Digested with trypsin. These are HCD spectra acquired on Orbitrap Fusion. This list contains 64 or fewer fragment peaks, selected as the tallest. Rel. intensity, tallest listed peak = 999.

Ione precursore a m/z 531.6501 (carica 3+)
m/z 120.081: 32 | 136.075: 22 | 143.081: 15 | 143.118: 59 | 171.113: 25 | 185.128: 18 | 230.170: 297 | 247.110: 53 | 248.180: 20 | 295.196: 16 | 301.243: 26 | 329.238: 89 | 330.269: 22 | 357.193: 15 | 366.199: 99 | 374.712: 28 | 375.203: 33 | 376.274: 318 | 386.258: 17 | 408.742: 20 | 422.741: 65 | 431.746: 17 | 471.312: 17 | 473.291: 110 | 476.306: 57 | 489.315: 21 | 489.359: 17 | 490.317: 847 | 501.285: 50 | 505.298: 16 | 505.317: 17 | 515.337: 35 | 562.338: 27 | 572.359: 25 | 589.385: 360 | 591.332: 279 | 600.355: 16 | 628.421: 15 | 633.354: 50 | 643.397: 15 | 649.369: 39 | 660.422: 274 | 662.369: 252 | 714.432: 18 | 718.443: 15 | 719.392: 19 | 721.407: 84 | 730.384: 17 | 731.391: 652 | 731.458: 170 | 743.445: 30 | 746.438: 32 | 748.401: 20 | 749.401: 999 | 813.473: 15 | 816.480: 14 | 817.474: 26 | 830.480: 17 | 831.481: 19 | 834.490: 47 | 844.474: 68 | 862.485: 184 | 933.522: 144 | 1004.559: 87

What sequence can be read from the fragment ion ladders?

The neutral mass is 1591.928 Da for the 3+ precursor at m/z 531.6501.

y series, reading in from the C-terminus, initial value water plus a proton (19.018):
y1 376.274: +357.256 = K(+229.16)
y2 490.317: +114.043 = N
y3 589.385: +99.068 = V
y4 660.422: +71.037 = A
y5 731.458: +71.036 = A
Subtract the last y ion from the whole peptide (MH+): 861.48 = an unresolved gap

The b series is read from the N-terminus and starts from a proton (1.007):
b1 329.238: +328.231 = V with the terminal +229.16
b2 476.306: +147.068 = F
b3 591.332: +115.026 = D
b4 662.369: +71.037 = A
b5 749.401: +87.032 = S
b6 862.485: +113.084 = L/I
b7 933.522: +71.037 = A
b8 1004.559: +71.037 = A
Gap between the last b ion and the whole peptide (MH+, less water): 570.37 = an unresolved gap

The spectrum is assigned to (tmt)-VFDASIAAVNK(tmt), calculated mass 1591.934 Da. Telling L from I takes more than these masses.

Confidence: 99%
Marked peaks: 120.081 imm(F), 143.081 int. AA, 143.118 int. AV-28, 171.113 int. AV, 185.128 int. IA, 230.170 intact tag, 295.196 y3^2, 301.243 a1, 329.238 b1, 376.274 y1, 473.291 y2-17, 476.306 b2, 490.317 y2, 572.359 y3-17, 589.385 y3, 591.332 b3, 643.397 y4-17, 660.422 y4, 662.369 b4, 714.432 y5-17, 721.407 a5, 731.391 b5-18, 731.458 y5, 749.401 b5, 834.490 a6, 844.474 b6-18, 862.485 b6, 933.522 b7, 1004.559 b8
Apparently also in the isolation window: (tmt)-TALLDSLSGEK(tmt), 3+, precursor 531.31. Ions: 505.317 y2, 515.337 b3, 562.338 y3, 628.421 b4, 649.369 y4, 743.445 b5, 830.480 b6